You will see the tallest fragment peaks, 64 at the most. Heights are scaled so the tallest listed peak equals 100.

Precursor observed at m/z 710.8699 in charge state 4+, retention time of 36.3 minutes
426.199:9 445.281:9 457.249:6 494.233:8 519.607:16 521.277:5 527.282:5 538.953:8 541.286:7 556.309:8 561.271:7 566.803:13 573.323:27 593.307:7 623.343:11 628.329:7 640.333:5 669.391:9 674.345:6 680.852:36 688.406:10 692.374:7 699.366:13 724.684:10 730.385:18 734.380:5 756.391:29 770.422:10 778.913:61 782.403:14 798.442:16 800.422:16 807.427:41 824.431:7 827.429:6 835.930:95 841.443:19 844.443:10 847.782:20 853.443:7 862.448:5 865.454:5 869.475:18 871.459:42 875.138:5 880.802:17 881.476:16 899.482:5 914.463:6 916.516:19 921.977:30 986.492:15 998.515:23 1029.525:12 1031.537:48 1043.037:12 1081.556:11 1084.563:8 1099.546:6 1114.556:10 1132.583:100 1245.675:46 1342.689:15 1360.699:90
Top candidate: not identified

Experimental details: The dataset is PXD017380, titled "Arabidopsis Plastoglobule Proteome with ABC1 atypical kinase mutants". Sample source (organism): Arabidopsis thaliana. Sample details: strain: Col-0; time: 2.5 weeks growth; medium: soil, 16 hour photoperiod. Enzymatic digestion was performed using trypsin. The peptides were measured on Q Exactive.